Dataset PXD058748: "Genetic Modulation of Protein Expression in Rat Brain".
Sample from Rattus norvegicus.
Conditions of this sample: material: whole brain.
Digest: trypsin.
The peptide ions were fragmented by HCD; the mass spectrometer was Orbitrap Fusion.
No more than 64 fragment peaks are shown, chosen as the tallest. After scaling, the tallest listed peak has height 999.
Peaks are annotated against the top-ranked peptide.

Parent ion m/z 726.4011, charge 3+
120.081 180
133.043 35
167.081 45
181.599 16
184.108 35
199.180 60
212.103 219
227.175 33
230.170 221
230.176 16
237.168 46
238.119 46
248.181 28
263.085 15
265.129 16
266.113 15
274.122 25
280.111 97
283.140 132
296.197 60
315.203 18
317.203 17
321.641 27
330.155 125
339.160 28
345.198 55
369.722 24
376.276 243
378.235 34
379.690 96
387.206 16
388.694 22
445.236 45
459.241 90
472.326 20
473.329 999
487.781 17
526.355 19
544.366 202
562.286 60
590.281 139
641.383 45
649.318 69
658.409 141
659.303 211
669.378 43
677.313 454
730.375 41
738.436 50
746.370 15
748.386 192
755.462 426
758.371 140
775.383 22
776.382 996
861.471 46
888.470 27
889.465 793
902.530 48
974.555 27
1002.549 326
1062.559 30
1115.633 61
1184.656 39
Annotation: 120.08 (imm(F)), 133.04 (imm(C(cam))), 184.11 (int PN-CO), 199.18 (int IL-CO), 212.10 (int PN), 227.18 (int IL), 230.17 (intact tag), 237.17 (y2^2+), 274.12 (int IC[+57.0215]), 283.14 (int PNA), 317.20 (a1), 345.20 (b1), 369.72 (y5-NH3^2+), 376.28 (y1), 378.24 (y5^2+), 387.21 (int LIC[+57.0215]), 459.24 (b2), 473.33 (y2), 526.36 (y3-H2O), 544.37 (y3), 562.29 (a3), 590.28 (b3), 641.38 (y4-NH3), 649.32 (a4), 658.41 (y4), 659.30 (b4-H2O), 677.31 (b4), 738.44 (y5-NH3), 748.39 (a5), 755.46 (y5), 758.37 (b5-H2O), 776.38 (b5), 861.47 (a6), 889.47 (b6), 902.53 (y6), 974.56 (a7), 1002.55 (b7), 1062.56 (y7), 1115.63 (b8)
Match: [+229.1629]-DNMSVILIC[+57.0215]FPNAPK[+229.1629] (99%)
Modifications: a TMT 6/10/11-plex tag on the N-terminus, carbamidomethylation on C9 and a TMT 6/10/11-plex tag on K15
Elemental formula: C92[13C]8H163N21[15N]2O26S2
Calculated monoisotopic mass: 2176.1790 Da
Precursor error: +1.1 ppm
Share of listed intensity explained: 88%
Protein: Protein phosphatase 1A (Ppm1a, P20650)
Species: Rattus norvegicus
Observed mass: 2176.181 Da
Order not shown by the fragments: none